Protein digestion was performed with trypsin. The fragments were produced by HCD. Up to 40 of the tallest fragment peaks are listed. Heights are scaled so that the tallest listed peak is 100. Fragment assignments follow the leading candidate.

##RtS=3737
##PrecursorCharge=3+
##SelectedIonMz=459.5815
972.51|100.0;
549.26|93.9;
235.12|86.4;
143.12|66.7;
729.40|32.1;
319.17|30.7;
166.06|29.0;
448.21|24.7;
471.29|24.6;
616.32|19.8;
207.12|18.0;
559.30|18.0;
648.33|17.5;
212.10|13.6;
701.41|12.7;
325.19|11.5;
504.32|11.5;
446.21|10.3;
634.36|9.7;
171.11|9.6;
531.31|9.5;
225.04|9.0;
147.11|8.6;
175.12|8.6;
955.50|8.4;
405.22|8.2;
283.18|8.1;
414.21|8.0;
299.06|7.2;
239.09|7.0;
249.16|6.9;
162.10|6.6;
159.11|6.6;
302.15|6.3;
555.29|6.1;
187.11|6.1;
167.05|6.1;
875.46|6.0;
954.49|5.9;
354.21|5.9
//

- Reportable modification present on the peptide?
  No modifications to list.

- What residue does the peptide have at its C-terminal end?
  Arginine, R.

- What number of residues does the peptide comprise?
  Peptide length = 13 residues.

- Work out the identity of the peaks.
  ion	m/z
a2	143.12
b2	171.11
y1	175.12
internal PH-CO	207.12
internal PN	212.10
internal PH	235.12
y3-NH3	302.15
y3	319.17
internal PNI	325.19
b4	405.22
internal PHPN	446.21
y4	448.21
y5	549.26
internal PHPNI	559.30
b6	616.32
y6	648.33
a7	701.41
b7	729.40
y8	875.46
y9-H2O	954.49
y9	972.51

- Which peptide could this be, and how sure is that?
  1. GIPHPNIVTESGR	0.99

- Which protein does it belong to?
  Biosynthetic arginine decarboxylase (speA, A0A1Z3NCA5, Bdellovibrio bacteriovorus), residues 325 to 337.

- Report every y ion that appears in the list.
  y1, y3, y4, y5, y6, y8 and y9.

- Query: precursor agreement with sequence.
  Computed m/z 459.5809, giving +1.3 ppm error.

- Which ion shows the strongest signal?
  That peak, m/z 972.51, is y9: the last 9 residues (PNIVTESGR), charge 1+.